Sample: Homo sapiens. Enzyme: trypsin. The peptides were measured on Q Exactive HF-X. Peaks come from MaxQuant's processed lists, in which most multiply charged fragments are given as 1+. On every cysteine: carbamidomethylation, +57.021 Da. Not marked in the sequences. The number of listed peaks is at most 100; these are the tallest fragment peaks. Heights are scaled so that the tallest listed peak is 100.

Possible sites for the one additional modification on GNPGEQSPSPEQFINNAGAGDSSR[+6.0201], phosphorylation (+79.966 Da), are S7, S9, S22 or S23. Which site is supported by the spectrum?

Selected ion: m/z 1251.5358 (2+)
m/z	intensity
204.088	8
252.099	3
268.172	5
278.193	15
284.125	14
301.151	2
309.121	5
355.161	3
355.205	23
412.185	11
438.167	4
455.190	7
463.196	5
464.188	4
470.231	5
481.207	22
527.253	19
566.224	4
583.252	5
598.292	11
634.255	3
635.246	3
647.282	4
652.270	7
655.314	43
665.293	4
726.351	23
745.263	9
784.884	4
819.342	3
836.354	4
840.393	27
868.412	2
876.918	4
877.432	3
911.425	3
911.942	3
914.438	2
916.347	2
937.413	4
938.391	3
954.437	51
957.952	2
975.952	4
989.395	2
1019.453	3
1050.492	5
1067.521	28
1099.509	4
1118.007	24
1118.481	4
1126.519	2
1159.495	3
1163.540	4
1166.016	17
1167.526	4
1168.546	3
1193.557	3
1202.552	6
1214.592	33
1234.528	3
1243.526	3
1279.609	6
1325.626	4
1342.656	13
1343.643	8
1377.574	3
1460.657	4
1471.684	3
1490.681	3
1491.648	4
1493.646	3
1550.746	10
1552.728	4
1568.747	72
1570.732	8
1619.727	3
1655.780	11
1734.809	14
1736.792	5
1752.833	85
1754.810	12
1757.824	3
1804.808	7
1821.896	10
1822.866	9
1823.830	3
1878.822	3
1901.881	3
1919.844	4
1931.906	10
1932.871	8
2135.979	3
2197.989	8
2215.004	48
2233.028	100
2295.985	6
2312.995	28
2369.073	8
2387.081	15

The signal assigned to y(17)²⁺ at 876.918, y(16) at 1655.780 and y(17) at 1752.833 is compatible with S7 and not with S9. y(10) at 954.437, y(15) at 1568.747 and y(17) at 1752.833: consistent with S7, not with S22. Modification at S7 explains y(10) at 954.437, y(15) at 1568.747 and y(17) at 1752.833; modification at S23 does not. S7 carries the modification: GNPGEQS[+79.9663]PSPEQFINNAGAGDSSR[+6.0201].

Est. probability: 99%
Peak annotations: {"b(3)-NH3": 252.099, "y(2)": 268.172, "internal-PGE": 284.125, "b(4)-NH3": 309.121, "internal-PEQ": 355.161, "y(3)": 355.205, "internal-PGEQ": 412.185, "b(5)-NH3": 438.167, "b(5)": 455.190, "y(4)": 470.231, "y(5)": 527.253, "b(6)-NH3": 566.224, "b(6)": 583.252, "y(6)": 598.292, "b(7)-H3PO4": 652.270, "y(7)": 655.314, "y(8)": 726.351, "y(15)²⁺": 784.884, "b(9)-H3PO4": 836.354, "y(9)": 840.393, "y(17)-NH3²⁺": 868.412, "y(17)²⁺": 876.918, "y(18)-H3PO4²⁺": 911.425, "y(10)-NH3": 937.413, "y(10)": 954.437, "y(11)-NH3": 1050.492, "y(11)": 1067.521, "y(22)²⁺": 1166.016, "p-H3PO4²⁺": 1202.552, "y(12)": 1214.592, "y(13)-NH3": 1325.626, "y(13)": 1342.656, "y(14)": 1471.684, "y(15)-H2O": 1550.746, "y(15)": 1568.747, "y(16)": 1655.780, "y(17)-H2O": 1734.809, "y(17)": 1752.833, "y(18)": 1919.844, "y(21)-H3PO4": 2135.979, "y(22)-H3PO4": 2233.028, "y(22)-H2O": 2312.995}